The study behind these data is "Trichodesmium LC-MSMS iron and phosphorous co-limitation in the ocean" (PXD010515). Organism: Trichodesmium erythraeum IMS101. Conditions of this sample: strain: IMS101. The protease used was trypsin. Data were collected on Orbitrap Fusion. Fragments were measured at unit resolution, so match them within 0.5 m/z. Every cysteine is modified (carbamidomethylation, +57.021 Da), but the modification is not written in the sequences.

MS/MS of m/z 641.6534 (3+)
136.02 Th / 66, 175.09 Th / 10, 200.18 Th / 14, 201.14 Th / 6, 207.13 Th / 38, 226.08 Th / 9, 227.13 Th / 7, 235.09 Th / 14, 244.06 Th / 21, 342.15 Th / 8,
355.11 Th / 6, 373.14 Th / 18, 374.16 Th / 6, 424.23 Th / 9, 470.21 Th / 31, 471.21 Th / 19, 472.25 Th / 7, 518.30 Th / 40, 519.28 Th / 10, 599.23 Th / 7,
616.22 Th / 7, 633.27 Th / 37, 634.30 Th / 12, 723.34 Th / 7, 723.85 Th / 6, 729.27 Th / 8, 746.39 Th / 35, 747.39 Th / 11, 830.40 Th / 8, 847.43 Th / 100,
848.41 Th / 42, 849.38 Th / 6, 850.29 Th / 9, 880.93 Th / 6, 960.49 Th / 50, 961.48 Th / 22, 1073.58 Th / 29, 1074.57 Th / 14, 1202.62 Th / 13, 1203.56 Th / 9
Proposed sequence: YANENEELITLDSQKR, 0.99
Molecular formula: C81H131N23O31 | Calculated monoisotopic mass: 1921.9381 Da | Share of listed intensity explained: 78% | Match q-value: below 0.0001 | Order not fixed by the main ion series: N3-E4, N5-E6, S13-K15
Ions assigned: 847.43 y7, 136.02 imm. Y, 960.49 y8, 848.41 y7 isotope, 518.30 y4, 207.13 a2, 633.27 y5, 746.39 y6, 1073.58 y9, 961.48 y8 isotope, 1074.57 y9 isotope, 235.09 b2, 1202.62 y10, 634.30 y5 isotope, 747.39 y6 isotope, 519.28 y4 isotope, 175.09 y1, 424.23 y7++, 850.29 b7, 1203.56 y10 isotope, 729.27 y6-NH3, 830.40 y7-NH3, 723.34 y12++, 616.22 y5-NH3, 880.93 y15++